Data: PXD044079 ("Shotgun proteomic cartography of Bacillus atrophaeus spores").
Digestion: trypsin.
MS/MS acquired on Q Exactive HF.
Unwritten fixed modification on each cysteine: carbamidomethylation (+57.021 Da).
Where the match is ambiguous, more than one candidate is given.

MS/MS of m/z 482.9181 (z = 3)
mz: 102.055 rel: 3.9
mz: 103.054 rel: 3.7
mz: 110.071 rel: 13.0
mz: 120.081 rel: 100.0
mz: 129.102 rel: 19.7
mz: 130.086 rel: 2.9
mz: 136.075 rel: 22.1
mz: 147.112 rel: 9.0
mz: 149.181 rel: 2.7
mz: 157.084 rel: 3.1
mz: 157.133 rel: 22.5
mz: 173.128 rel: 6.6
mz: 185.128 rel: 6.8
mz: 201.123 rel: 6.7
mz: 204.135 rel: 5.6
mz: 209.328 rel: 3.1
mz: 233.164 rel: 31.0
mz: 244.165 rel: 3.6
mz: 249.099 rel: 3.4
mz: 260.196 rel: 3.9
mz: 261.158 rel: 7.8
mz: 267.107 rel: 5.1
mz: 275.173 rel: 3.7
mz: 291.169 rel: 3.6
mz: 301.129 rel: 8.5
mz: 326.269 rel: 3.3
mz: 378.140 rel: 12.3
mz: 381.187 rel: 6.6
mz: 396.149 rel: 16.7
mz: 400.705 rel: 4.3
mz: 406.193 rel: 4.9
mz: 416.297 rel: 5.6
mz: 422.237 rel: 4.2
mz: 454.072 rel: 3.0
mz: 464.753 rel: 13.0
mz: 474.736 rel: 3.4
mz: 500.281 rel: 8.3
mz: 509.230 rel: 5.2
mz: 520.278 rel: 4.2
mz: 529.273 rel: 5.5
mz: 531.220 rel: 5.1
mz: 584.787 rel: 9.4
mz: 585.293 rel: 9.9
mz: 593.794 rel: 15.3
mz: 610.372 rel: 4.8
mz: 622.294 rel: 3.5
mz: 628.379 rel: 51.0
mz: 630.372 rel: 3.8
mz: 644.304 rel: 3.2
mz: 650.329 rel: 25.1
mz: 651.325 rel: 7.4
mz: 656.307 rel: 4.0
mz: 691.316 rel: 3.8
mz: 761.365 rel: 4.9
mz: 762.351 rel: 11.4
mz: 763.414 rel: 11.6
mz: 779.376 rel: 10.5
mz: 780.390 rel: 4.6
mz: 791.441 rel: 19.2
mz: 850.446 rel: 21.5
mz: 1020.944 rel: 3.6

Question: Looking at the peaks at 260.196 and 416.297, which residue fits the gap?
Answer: Spacing 156.101 -> arginine (R), residue mass 156.101.

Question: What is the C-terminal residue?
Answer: Lysine, written K.

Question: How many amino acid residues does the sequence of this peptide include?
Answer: Its length is 11 residues.

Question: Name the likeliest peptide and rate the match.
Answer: FLEEHYPDRLK
Estimated probability: 0.99

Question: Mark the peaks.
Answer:
* 102.06 = E immonium
* 110.07 = H immonium
* 120.08 = F immonium
* 129.10 = y1-H2O
* 130.09 = y1-NH3
* 136.08 = Y immonium
* 147.11 = y1
* 233.16 = a2
* 249.10 = int EH-H2O
* 260.20 = y2
* 261.16 = b2
* 267.11 = int EH
* 301.13 = int HY
* 378.14 = int EEH-H2O
* 396.15 = int EEH
* 416.30 = y3
* 464.75 = y7(2+)
* 509.23 = int LEEH
* 529.27 = y8(2+)
* 584.79 = y9-H2O(2+)
* 585.29 = y9-H2O(2+)+i
* 593.79 = y9(2+)
* 610.37 = y5-H2O
* 628.38 = y5
* 650.33 = y10(2+)
* 656.31 = b5
* 791.44 = y6